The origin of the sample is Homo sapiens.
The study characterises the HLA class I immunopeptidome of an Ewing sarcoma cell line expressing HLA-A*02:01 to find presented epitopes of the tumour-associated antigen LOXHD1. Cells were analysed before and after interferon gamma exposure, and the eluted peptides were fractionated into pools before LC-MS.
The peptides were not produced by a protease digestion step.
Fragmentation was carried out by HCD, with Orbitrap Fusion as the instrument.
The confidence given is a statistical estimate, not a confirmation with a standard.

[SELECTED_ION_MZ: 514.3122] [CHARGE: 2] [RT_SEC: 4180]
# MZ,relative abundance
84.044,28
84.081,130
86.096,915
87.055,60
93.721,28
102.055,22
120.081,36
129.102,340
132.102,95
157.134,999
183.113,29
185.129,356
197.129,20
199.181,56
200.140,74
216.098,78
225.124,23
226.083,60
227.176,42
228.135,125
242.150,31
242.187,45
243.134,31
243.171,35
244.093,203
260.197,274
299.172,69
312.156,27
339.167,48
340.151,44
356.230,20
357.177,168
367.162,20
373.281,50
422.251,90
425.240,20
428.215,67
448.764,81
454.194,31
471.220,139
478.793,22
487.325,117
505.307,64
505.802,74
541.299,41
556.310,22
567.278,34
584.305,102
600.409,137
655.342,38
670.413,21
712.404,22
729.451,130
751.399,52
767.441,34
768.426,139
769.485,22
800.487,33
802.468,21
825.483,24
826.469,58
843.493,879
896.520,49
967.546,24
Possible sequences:
1. AINELNIKL	confident, 99%
Precursor mass error: +2.4 ppm | Explained intensity: 85% | Cleavages seen: 8 of 8 | Source protein: A-kinase anchor protein 9 (AKAP9, Q99996) | Neutral mass: 1026.610 Da
Fragment annotation:
ion	m/z
a2	157.134
imm L/I	86.096
y7	843.493
b2	185.129
y2	260.197
internal NE	244.093
internal INE	357.177
internal NELN	471.220
b7	768.426
y5	600.409
y6	729.451
imm K-NH3	84.081
internal IN	228.135
y4	487.325
y1	132.102
y7²⁺	422.251
b8²⁺	448.764
internal NE-CO	216.098
internal IN-CO	200.140
prec-NH3²⁺	505.802
b3	299.172
b4	428.215
prec-H2O²⁺	505.307
internal NE-H2O	226.083
imm N	87.055
y7-NH3	826.469
b7-NH3	751.399
y3	373.281
b8	896.520
internal INE-H2O	339.167
y2-H2O	242.187
b5	541.299
b6	655.342
y2-NH3	243.171
internal EL	243.134
imm E-H2O	84.044
y7-H2O	825.483
internal EL-H2O	225.124
y8²⁺	478.793
imm E	102.055
internal NIK	356.230